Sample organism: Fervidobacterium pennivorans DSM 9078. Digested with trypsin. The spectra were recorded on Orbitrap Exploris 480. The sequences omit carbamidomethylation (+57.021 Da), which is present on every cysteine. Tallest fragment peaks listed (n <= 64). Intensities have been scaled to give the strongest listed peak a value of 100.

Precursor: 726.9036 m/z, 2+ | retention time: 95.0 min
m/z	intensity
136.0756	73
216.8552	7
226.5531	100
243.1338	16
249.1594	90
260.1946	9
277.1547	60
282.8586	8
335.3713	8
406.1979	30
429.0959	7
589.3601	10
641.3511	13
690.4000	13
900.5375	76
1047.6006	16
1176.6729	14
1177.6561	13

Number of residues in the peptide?
12 residues.

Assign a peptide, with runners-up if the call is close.
1) YLEFPITTLDLK (near certain)

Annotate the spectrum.
260.1946 = y(2), 589.3601 = y(5), 690.4000 = y(6), 900.5375 = y(8), 1047.6006 = y(9), 1176.6729 = y(10), 277.1547 = b(2), 406.1979 = b(3), 249.1594 = a(2), 243.1338 = int LE, 641.3511 = int PITTLD, 136.0756 = immonium Y

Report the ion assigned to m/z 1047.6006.
The peak at m/z 1047.6006 is assigned to y(9), which represents the last 9 residues (FPITTLDLK), charge 1+.

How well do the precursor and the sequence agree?
We calculate m/z 726.9029, so the error is +1.0 ppm.

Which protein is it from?
Uncharacterized protein (Ferpe_1912, H9UEL8), residues 39 to 50.

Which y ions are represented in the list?
y2, y5, y6, y8, y9 and y10.